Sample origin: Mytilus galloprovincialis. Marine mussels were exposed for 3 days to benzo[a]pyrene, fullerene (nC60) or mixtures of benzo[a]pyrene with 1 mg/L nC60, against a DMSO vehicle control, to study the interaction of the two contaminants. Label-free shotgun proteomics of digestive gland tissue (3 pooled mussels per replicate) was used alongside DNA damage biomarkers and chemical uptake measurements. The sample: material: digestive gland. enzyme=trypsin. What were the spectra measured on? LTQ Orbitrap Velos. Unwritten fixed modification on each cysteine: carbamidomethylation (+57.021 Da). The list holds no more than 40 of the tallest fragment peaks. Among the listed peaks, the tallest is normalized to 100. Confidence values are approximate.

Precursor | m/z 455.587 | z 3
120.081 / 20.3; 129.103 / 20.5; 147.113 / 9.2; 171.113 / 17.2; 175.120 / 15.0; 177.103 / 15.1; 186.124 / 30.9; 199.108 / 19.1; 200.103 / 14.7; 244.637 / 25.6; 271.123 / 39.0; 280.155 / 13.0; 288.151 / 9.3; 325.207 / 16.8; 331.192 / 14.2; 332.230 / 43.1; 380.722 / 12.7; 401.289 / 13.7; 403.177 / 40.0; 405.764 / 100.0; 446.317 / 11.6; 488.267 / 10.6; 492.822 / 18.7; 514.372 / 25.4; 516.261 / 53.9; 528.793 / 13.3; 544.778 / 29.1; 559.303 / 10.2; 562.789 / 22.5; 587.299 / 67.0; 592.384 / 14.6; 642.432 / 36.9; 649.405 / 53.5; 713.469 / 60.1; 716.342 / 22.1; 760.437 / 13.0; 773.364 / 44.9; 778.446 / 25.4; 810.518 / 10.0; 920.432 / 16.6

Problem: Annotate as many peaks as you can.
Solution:
- 147.113: y1
- 332.230: y3
- 592.384: y5
- 649.405: y6
- 325.207: y6 2+
- 778.446: y7
- 288.151: b2
- 403.177: b3
- 516.261: b4
- 587.299: b5
- 716.342: b6
- 773.364: b7
- 920.432: b8
- 129.103: y1-H2O
- 760.437: y7-H2O
- 380.722: y7-H2O 2+
- 271.123: b2-NH3
- 488.267: a4
- 559.303: a5
- 171.113: int LG
- 186.124: int GK
- 120.081: imm(F)

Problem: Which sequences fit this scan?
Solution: MRDIAEGFLGKK
Certainty: 99%

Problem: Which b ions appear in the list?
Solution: b2, b3, b4, b5, b6, b7 and b8.

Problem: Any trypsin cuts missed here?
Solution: Number missed: 2, directly after R2 and K11.

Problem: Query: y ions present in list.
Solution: y1, y3, y5, y6 and y7.

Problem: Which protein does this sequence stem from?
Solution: Endoplasmic reticulum chaperone BIP (MGAL_10B043700, A0A8B6DZ82), residues 203 to 214; it is shared, with other genes numbering 1.